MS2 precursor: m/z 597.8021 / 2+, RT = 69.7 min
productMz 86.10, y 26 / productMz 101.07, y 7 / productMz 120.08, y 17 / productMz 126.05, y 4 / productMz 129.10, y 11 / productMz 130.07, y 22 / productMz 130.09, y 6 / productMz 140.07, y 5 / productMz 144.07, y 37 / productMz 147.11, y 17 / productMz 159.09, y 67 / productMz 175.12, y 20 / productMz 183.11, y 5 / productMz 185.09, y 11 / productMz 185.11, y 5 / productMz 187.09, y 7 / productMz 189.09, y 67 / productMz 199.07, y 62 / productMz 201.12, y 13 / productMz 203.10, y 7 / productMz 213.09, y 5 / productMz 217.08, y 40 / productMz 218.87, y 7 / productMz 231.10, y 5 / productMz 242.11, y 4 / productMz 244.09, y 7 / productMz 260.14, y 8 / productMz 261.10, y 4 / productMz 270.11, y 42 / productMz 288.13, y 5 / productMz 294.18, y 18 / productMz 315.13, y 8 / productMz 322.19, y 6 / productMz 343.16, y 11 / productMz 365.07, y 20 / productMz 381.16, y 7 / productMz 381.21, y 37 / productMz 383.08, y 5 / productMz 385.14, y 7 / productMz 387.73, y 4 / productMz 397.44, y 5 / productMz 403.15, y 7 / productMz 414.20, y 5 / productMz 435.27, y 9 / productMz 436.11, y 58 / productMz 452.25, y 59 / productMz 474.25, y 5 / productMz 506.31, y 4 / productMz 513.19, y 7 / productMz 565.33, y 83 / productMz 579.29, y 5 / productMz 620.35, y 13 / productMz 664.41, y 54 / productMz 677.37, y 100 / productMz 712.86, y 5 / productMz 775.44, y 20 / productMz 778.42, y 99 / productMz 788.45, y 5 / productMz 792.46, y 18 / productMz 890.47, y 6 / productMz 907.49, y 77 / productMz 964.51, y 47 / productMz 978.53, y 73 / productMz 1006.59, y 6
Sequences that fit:
1. DTADQVIASFK, 99%
Modified residues: none; Chemical formula: C52H83N13O19; Theoretical neutral mass: 1193.5928 Da; Error: -2.7 ppm; Intensity explained: 55%; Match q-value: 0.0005; Neutral mass: 1193.590 Da
Fragment matches: 147.11 [y1], 294.18 [y2], 381.21 [y3], 452.25 [y4], 565.33 [y5], 664.41 [y6], 792.46 [y7], 907.49 [y8], 978.53 [y9], 217.08 [b2], 403.15 [b4], 129.10 [y1-H2O], 130.09 [y1-NH3], 775.44 [y7-NH3], 387.73 [y7-H2O++], 890.47 [y8-NH3], 199.07 [b2-H2O], 270.11 [b3-H2O], 385.14 [b4-H2O], 513.19 [b5-H2O], 189.09 [a2], 244.09 [int. DQ], 343.16 [int. DQV], 86.10 [immonium L/I], 101.07 [immonium Q], 120.08 [immonium F]

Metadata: organism=Homo sapiens. The sample: extract: MHC class I immunoprecipitated peptides. The peptides were analyzed without enzymatic digestion. MS instrument: orbitrap.